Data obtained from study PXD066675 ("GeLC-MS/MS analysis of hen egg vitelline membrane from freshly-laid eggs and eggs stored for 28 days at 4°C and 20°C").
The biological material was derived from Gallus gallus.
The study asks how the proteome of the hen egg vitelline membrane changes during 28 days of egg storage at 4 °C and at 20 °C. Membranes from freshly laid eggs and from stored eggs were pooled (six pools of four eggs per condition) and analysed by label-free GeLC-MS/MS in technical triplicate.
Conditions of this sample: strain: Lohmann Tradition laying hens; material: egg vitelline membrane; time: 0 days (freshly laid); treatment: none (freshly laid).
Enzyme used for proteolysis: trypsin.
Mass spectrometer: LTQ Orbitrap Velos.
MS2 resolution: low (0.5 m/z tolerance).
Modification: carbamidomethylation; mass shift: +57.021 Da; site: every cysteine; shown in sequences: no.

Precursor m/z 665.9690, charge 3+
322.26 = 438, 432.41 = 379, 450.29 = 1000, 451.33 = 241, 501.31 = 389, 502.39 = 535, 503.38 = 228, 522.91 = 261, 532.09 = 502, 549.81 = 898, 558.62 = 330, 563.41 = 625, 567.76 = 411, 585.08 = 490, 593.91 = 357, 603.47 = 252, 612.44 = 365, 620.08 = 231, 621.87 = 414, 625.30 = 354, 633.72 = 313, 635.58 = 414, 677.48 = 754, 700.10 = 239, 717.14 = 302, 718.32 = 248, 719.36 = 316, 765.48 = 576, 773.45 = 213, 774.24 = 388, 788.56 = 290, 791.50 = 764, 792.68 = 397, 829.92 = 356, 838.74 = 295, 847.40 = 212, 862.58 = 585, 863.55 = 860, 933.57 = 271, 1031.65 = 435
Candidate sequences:
  SEKSQ[Deamidated]GGGDDTAANNIQFR - high
Calculated monoisotopic mass: 1994.8930 Da
Precursor error: -3.9 ppm
Share of listed intensity explained: 39%
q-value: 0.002
Measured neutral mass: 1994.885 Da
Residues the ladder does not order: S1-D9, D10-T11, F18-R19
Peaks accounted for:
y2 +FR: 322.26
y3 +Q: 450.29
y4 +I: 563.41
y5 +N: 677.48
y6 +N: 791.50
y7 +A: 862.58
y8 +A: 933.57
b9: 847.40
b12 2+ +DTA: 567.76
b13 2+ +A: 603.47
b16 2+ +NNI: 774.24
y6-H2O: 773.45
y3 isotope: 451.33
y6 isotope: 792.68